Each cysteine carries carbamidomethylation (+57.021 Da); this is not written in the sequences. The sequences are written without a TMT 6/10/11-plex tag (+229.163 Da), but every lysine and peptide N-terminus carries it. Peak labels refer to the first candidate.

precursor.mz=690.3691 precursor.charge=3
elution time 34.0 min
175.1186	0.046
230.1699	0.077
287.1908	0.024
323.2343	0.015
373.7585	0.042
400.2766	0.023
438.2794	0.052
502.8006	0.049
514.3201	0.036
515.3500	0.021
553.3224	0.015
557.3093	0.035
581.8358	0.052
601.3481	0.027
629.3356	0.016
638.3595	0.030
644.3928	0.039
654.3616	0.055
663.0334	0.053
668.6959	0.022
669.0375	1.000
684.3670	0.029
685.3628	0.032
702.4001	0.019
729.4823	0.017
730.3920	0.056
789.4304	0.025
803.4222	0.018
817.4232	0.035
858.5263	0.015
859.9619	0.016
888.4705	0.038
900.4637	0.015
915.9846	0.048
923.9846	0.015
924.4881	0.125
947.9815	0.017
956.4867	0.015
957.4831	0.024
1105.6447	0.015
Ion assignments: 175.1186: y1; 230.1699: whole tag; 287.1908: b1; 323.2343: y3^2; 373.7585: y4^2; 400.2766: b2; 438.2794: y5^2; 502.8006: y6^2; 514.3201: b3; 515.3500: y2-NH3; 553.3224: y7^2; 601.3481: b4; 669.0375: prec-CH4SO^3; 684.3670: prec-H2O^3; 702.4001: a5; 729.4823: y4-NH3; 730.3920: b5; 789.4304: a6; 817.4232: b6; 858.5263: y5-NH3; 900.4637: b7-CH4SO; 947.9815: b13^2; 1105.6447: y7
Top candidate: GLNSESM[+15.9949]TEETLKR - 0.99
PTMs: oxidation on M7 | Molecular formula: C80[13C]8H151N21[15N]2O31S | Theoretical neutral mass: 2068.0876 Da | Precursor mass error: -1.0 ppm | Matched intensity: 73% | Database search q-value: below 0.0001 | Taxon: Homo sapiens | Neutral mass: 2068.085 Da

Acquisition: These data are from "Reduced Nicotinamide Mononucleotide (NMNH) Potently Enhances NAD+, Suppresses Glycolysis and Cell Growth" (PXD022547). In terms of species, the sample is from Homo sapiens. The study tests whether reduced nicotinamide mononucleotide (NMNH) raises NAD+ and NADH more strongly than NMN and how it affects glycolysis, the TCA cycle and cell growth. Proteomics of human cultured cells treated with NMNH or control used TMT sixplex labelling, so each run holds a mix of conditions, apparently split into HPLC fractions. Sample details: material: cultured cells. The protein sample was treated with trypsin for digestion. Acquisition: HCD on Orbitrap Fusion Lumos.